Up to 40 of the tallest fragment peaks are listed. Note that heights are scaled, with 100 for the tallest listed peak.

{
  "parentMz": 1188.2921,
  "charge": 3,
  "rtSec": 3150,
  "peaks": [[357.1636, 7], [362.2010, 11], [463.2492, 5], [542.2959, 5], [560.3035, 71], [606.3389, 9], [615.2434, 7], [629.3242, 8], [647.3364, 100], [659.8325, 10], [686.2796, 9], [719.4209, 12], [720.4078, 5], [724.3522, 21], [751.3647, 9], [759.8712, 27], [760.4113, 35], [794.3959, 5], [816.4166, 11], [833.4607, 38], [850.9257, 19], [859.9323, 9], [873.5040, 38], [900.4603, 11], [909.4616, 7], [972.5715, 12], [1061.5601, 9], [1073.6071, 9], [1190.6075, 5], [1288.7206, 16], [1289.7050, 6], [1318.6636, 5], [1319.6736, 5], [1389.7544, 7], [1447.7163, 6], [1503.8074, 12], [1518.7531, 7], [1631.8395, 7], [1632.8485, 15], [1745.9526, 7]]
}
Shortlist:
* LNIHQLNPMQEEALSVIENTTNTVLLSPTGTGK (confidence 0.99)
Molecular formula: C153H256N42O53S; Calculated monoisotopic mass: 3561.8349 Da; Intensity explained: 95%; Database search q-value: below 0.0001; Protein match: DEAD/DEAH box helicase domain protein (Celly_2834, F0RBK1); Location: 15-47; Taxon: Cellulophaga lytica; Observed mass: 3561.854 Da
Peak assignments:
ion	m/z
y4	362.20
y5	463.25
y6	560.30
y7	647.34
y8	760.41
y9	873.50
y10	972.57
y11	1073.61
y13	1288.72
y14	1389.75
y15	1503.81
y16	1632.85
y17	1745.95
b5	606.34
b6	719.42
b7	833.46
b9	1061.56
b11	1318.66
b11^2	659.83
b12	1447.72
b12^2	724.35
b13	1518.75
b13^2	759.87
b14	1631.84
b14^2	816.42
b15^2	859.93
b16^2	909.46
y6-H2O	542.30
y7-H2O	629.32
b13-NH3^2	751.36
b15-H2O^2	850.93
b16-H2O^2	900.46
internal PMQEE	615.24
internal PMQEEA	686.28
b11 13C	1319.67

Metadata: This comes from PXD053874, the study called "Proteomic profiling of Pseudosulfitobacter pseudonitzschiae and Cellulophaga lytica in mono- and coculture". Species listed for the study: Cellulophaga lytica and Pseudosulfitobacter pseudonitzschiae. Digested with trypsin. Data were collected with HCD fragmentation on Orbitrap Exploris 480.